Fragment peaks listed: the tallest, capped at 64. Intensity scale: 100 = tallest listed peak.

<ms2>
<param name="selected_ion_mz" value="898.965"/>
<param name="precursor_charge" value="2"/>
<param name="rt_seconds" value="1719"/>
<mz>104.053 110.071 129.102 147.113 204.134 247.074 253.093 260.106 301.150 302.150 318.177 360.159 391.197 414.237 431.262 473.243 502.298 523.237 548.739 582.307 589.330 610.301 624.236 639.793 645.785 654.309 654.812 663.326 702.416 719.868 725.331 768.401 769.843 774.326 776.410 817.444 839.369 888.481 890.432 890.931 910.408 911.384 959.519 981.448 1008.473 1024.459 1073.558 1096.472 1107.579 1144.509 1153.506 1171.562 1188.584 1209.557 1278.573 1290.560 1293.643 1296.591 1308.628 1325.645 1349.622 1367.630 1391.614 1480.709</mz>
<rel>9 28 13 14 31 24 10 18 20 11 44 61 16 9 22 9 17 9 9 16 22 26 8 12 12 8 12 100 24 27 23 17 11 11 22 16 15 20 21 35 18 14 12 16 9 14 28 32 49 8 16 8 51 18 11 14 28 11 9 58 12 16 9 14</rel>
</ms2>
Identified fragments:
- 1107.58: y10
- 890.93: parent-NH3++ isotope
- 1293.64: y12
- 610.30: y11-NH3++
- 890.43: parent-NH3++
- 768.40: y7
- 391.20: b4
- 302.15: b3-H2O
- 654.31: y6-NH3
Plausible peptides:
1) FTAAIGEPIEPDAVNPR (confidence 0.90)
Modified residues: none; Chemical formula: C80H125N21O26; Calculated mass: 1795.9105 Da; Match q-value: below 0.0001; From protein: Phospholipid/glycerol acyltransferase (Amuc_0339, B2UMX2); Position in protein: 600-616; Protein's organism: Akkermansia muciniphila; Precursor neutral mass: 1795.915 Da

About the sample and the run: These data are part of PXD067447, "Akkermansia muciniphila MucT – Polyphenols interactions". The material is from Akkermansia muciniphila ATCC BAA-835. Recorded for this sample: strain: MucT (ATCC BAA-835); material: cells; medium: basal medium; treatment: vehicle control; time: 21 h. Enzyme: trypsin. Run on Orbitrap Exploris 480, fragmented with HCD.